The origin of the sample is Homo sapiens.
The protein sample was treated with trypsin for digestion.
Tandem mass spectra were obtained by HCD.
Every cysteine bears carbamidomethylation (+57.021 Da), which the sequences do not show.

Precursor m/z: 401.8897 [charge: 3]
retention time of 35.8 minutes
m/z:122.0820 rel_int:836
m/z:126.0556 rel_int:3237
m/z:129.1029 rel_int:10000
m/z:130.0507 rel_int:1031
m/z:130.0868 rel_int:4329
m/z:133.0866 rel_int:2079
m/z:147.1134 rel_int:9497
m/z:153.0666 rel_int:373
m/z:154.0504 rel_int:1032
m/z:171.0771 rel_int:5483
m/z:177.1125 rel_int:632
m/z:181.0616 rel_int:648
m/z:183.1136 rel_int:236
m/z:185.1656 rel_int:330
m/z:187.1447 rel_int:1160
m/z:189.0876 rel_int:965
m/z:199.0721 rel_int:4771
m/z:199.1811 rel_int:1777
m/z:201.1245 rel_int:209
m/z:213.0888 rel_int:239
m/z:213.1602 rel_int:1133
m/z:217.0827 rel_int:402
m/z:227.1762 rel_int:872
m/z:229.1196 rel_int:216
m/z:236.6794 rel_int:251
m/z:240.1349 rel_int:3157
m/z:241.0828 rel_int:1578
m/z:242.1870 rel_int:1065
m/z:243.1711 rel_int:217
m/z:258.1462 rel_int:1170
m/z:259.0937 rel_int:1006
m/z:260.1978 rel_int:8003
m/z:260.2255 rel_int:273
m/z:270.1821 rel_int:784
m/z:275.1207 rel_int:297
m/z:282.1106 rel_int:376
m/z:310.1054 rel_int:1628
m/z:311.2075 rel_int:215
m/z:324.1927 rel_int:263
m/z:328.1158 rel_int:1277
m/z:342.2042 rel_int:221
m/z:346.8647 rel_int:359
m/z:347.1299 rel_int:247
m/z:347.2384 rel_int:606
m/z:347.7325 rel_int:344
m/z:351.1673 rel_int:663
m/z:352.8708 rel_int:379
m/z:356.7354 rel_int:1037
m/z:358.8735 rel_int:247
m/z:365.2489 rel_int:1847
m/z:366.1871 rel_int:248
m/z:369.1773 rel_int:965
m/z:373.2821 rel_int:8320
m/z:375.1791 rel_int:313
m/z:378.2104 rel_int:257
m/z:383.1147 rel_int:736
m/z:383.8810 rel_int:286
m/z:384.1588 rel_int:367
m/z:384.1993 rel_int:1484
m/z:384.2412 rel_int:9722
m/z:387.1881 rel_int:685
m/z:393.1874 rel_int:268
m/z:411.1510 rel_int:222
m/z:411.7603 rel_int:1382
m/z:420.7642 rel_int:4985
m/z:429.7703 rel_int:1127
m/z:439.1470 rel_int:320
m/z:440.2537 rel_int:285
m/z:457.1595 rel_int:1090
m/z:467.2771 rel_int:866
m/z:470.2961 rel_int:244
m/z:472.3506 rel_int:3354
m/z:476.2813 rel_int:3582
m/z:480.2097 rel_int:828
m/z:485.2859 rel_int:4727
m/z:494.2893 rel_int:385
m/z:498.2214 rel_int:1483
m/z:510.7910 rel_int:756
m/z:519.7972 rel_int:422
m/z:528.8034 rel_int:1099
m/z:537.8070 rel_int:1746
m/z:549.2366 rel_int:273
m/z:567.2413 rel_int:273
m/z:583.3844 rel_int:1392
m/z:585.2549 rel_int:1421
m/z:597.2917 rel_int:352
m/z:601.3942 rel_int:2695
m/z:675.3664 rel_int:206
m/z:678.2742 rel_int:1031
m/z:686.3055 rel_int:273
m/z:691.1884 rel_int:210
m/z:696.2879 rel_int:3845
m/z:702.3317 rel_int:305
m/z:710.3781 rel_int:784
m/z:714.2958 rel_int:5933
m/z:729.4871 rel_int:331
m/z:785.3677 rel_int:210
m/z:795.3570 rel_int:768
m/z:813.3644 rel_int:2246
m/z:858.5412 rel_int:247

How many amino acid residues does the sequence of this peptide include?
Peptide length = 10 residues.

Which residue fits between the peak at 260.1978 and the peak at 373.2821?
Subtraction gives 113.0843, which matches the residue mass of leucine or isoleucine (L/I) (113.0841).

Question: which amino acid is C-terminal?
K = lysine.

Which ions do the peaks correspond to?
147.1134 is y1 +K | 260.1978 is y2 +L | 373.2821 is y3 +L | 187.1447 is y3^2 | 472.3506 is y4 +V | 236.6794 is y4^2 | 601.3942 is y5 +E | 729.4871 is y6 +K | 365.2489 is y6^2 | 429.7703 is y7^2 +E | 494.2893 is y8^2 +E | 537.8070 is y9^2 +S | 358.8735 is y9^3 | 217.0827 is b2 +ES | 129.1029 is y1-H2O | 130.0868 is y1-NH3 | 242.1870 is y2-H2O | 243.1711 is y2-NH3 | 583.3844 is y5-H2O | 356.7354 is y6-NH3^2 | 420.7642 is y7-H2O^2 | 485.2859 is y8-H2O^2 | 528.8034 is y9-H2O^2 | 199.0721 is b2-H2O | 328.1158 is b3-H2O | 457.1595 is b4-H2O | 585.2549 is b5-H2O | 714.2958 is b6-H2O | 813.3644 is b7-H2O | 189.0876 is a2 | 185.1656 is int. VL-CO | 199.1811 is int. LL-CO | 201.1245 is int. EV-CO | 213.1602 is int. VL | 227.1762 is int. LL | 229.1196 is int. EV | 240.1349 is int. EK-H2O | 241.0828 is int. EE-H2O | 258.1462 is int. EK | 259.0937 is int. EE | 324.1927 is int. EVL-H2O | 342.2042 is int. EVL | 369.1773 is int. EEK-H2O | 387.1881 is int. EEK | 470.2961 is int. KEVL

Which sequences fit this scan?
ESEEKEVLLK, confident